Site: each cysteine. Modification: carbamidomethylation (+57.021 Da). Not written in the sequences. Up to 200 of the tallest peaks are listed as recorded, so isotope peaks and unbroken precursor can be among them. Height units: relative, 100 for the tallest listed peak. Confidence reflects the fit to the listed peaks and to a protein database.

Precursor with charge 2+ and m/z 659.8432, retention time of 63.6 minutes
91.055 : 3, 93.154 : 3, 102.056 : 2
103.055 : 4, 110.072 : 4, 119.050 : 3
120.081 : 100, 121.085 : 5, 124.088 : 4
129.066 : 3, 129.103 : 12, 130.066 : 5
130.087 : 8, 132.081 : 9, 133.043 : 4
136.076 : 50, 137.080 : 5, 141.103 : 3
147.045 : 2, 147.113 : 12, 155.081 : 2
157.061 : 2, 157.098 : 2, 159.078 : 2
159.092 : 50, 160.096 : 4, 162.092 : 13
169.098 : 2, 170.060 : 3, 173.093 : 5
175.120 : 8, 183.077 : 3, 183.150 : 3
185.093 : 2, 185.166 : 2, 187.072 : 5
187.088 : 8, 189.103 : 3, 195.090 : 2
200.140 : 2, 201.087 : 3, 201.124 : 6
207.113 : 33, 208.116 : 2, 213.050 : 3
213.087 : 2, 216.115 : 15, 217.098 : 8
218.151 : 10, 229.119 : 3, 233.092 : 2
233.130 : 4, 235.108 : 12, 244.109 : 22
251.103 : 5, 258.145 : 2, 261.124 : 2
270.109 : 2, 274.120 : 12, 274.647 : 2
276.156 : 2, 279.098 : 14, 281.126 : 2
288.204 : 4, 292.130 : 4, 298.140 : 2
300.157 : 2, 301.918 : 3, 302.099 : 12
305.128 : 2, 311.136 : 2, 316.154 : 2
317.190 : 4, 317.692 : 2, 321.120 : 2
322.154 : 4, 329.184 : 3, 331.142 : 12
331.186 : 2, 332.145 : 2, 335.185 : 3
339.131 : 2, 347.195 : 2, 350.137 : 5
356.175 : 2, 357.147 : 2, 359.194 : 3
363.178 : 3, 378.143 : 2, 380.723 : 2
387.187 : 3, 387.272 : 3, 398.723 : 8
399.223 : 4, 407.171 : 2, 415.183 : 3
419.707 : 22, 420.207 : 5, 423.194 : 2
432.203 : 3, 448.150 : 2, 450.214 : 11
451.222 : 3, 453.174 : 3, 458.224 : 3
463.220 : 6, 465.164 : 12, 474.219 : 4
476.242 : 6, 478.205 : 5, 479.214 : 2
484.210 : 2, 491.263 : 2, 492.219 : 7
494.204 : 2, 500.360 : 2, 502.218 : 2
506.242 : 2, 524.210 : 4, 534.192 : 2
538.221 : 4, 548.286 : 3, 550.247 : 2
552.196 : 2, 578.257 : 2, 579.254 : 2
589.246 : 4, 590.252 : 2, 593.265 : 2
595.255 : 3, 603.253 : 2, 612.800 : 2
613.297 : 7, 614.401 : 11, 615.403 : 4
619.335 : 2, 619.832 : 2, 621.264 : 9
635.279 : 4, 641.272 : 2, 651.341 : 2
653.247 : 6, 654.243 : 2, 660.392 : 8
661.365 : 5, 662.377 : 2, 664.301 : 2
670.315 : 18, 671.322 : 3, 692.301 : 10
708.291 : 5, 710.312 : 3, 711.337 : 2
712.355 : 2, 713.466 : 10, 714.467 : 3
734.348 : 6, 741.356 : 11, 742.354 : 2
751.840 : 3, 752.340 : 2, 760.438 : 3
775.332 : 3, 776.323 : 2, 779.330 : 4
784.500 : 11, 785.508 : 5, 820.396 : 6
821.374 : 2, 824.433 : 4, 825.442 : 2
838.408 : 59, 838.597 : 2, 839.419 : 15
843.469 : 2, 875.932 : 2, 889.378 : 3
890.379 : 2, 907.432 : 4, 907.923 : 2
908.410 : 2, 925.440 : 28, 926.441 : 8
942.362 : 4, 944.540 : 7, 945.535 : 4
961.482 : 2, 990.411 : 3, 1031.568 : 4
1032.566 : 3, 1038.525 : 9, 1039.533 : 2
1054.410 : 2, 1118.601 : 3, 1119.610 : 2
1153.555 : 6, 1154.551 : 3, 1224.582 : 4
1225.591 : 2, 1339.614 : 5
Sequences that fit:
* EASSCAVNLVLR | good
Share of listed intensity explained: 9% | From protein: STE20/SPS1-related proline-alanine-rich protein kinase (STK39, Q9UEW8) | Measured neutral mass: 1317.672 Da
Matched peaks: 102.056 = a1, 133.043 = imm C(cam), 173.093 = a2, 175.120 = y1, 183.077 = b2-H2O, 201.087 = b2, 270.109 = b3-H2O, 288.204 = y2, 387.272 = y3, 500.360 = y4, 614.401 = y5, 615.403 = y5 isotope, 713.466 = y6, 714.467 = y6 isotope, 784.500 = y7, 785.508 = y7 isotope, 944.540 = y8, 945.535 = y8 isotope, 1031.568 = y9, 1032.566 = y9 isotope, 1118.601 = y10, 1119.610 = y10 isotope
Apparently also in the isolation window: FSGWYDADLSPAGHEEAK (3+, m/z 660.63): 147.113 = y1, 218.151 = y2, 235.108 = b2, 292.130 = b3, 347.195 = y3, 613.297 = y5, 641.272 = b5, 670.315 = y6, 741.356 = y7, 838.408 = y8, 925.440 = y9, 942.362 = b8, 1038.525 = y10, 1153.555 = y11, 1224.582 = y12, 1339.614 = y13

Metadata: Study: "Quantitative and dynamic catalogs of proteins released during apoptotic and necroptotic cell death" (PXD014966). Source organism: Homo sapiens. Conditions of this sample: time: 3 h; method: label-free. The proteins were cleaved with trypsin. Fragmented using HCD.